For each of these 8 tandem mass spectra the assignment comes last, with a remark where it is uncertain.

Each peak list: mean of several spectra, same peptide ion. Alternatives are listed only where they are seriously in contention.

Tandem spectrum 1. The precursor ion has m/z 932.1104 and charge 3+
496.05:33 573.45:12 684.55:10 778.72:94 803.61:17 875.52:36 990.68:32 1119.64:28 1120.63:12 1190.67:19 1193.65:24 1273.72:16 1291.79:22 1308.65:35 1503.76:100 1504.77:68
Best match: AGAVHSVSPAIEATPVDSTESSFDTYR - 0.60; or another sequence or form - 0.40
Peak assignments:
496.05	b11(2+)
875.52	y7
990.68	b11
1119.64	b12
1120.63	b12 M+1
1190.67	b13
1273.72	b14-H2O
1291.79	b14
1503.76	y13
1504.77	y13 M+1

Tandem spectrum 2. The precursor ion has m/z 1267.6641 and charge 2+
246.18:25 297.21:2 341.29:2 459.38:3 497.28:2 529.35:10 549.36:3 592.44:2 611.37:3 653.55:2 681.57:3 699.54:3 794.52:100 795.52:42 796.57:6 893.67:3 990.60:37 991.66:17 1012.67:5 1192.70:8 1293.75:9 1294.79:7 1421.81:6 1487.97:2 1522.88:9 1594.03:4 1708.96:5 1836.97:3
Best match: ASLINSLQNATQTTTPVPPAAPDAR - 0.90
Elemental formula: C108H180N32O38
Theoretical neutral mass: 2533.3136 Da
Peak assignments:
246.18	y2
529.35	y5
681.57	b7-H2O
699.54	b7
794.52	y8
795.52	y8 M+1
893.67	y9
990.60	y10
991.66	y10 M+1
1012.67	b10
1192.70	y12
1293.75	y13
1294.79	y13 M+1
1421.81	y14
1522.88	y15
1594.03	y16

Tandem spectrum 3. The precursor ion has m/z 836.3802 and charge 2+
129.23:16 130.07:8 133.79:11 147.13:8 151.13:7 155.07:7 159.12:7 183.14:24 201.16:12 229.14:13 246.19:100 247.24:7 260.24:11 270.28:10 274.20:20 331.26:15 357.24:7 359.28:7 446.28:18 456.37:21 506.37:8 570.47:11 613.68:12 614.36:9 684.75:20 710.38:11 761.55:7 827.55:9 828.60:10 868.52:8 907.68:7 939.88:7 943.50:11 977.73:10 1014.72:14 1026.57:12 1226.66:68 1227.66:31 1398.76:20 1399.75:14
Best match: C[Carbamidomethyl]IGDPDADEENPVLK - 0.99
Elemental formula: C69H110N18O28S
Theoretical neutral mass: 1670.7458 Da
Peak assignments:
129.23	y1-H2O
147.13	y1
246.19	a2
260.24	y2
274.20	b2
331.26	b3
359.28	y3
446.28	b4
456.37	y4
570.47	y5
827.55	precursor-H2O(2+)
828.60	y7
943.50	y8
1014.72	y9
1226.66	y11
1227.66	y11 M+1
1398.76	y13
1399.75	y13 M+1

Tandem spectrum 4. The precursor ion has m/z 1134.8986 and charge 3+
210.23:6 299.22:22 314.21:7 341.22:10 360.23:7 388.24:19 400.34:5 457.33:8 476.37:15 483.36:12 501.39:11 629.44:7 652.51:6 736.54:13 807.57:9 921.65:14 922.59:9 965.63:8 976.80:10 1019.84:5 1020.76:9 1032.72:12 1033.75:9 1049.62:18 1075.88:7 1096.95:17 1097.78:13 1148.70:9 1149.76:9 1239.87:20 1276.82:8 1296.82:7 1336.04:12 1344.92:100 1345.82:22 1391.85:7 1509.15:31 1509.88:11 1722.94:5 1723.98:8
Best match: AASSALQSPLWVRPTDSEDDQVQNAIFEISK - 0.90
Elemental formula: C148H232N40O52
Theoretical neutral mass: 3401.6739 Da
Peak assignments:
299.22	b4-H2O
360.23	a5
388.24	b5
476.37	y4
483.36	b6-H2O
501.39	b6
629.44	b7
736.54	y6
807.57	y7
921.65	y8
922.59	y8 M+1
1032.72	y9-NH3
1033.75	y9-NH3 M+1
1049.62	y9
1096.95	y19(2+)
1148.70	y10
1276.82	y11
1391.85	y12
1722.94	y15

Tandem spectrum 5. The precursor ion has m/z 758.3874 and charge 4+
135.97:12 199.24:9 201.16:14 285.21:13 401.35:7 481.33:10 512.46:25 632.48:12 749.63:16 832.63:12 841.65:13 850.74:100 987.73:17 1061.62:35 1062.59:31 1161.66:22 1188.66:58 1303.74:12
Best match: ALVETSELVTNSSPVTVDPSHFHGTLHR - 0.60; or another sequence or form - 0.40
Peak assignments:
841.65	y15-H2O(2+)
850.74	y15(2+)
1188.66	y10
1303.74	y11 or b25(2+)

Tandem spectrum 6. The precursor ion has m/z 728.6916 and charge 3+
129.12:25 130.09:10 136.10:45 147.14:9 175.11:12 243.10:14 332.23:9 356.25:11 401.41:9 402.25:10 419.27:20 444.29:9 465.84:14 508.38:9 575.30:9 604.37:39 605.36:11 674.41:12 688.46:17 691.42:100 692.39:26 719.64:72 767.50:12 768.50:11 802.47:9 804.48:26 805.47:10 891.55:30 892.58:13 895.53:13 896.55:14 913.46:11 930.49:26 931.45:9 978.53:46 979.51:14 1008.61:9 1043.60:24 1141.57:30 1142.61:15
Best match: AKEDMLNQLYSSISGQSNAK - 0.99
Elemental formula: C91H150N26O34S
Theoretical neutral mass: 2183.0528 Da
Peak assignments:
129.12	y1-H2O
136.10	immonium Y
147.14	y1
332.23	y3
419.27	y4
444.29	b4
465.84	b8(2+)
575.30	b5
604.37	y6
605.36	y6 M+1
674.41	y7-NH3
688.46	b6
691.42	y7
692.39	y7 M+1
802.47	b7
804.48	y8
891.55	y9
892.58	y9 M+1
913.46	b8-NH3
930.49	b8
931.45	b8 M+1
978.53	y10
979.51	y10 M+1
1043.60	b9
1141.57	y11
1142.61	y11 M+1

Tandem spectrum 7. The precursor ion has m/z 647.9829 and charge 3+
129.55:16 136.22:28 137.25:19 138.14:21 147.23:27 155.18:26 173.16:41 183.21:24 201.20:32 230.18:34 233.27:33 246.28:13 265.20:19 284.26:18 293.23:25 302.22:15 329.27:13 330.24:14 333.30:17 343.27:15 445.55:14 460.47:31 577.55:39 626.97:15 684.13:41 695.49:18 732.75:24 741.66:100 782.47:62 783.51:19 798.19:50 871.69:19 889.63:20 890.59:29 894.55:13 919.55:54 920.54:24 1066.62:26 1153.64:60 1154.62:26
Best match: EAFLDNVSFHSSQFSVK - 0.99
Elemental formula: C88H128N22O28
Theoretical neutral mass: 1940.9268 Da
Peak assignments:
147.23	y1
173.16	a2
183.21	b2-H2O
201.20	b2
246.28	y2
330.24	b3-H2O
333.30	y3
460.47	y8(2+)
577.55	y10(2+)
626.97	y11(2+)
684.13	y12(2+)
695.49	y6
741.66	y13(2+)
782.47	y7
783.51	y7 M+1
798.19	y14(2+)
871.69	y15(2+)
889.63	b16-H2O(2+)
919.55	y8
920.54	y8 M+1
1066.62	y9
1153.64	y10
1154.62	y10 M+1

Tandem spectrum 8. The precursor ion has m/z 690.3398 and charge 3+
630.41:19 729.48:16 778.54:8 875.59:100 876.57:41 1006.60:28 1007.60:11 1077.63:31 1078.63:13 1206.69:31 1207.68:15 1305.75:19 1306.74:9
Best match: EVTAAYEVEAMPTFHFVK - 0.90
Elemental formula: C96H141N21O28S
Theoretical neutral mass: 2067.9976 Da
Peak assignments:
778.54	y6
875.59	y7
876.57	y7 M+1
1006.60	y8
1007.60	y8 M+1
1077.63	y9
1078.63	y9 M+1
1206.69	y10
1207.68	y10 M+1
1305.75	y11
1306.74	y11 M+1

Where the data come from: The sample was sourced from Zea mays. The fragments were produced by HCD. Fragment m/z values are accurate only to about 0.5.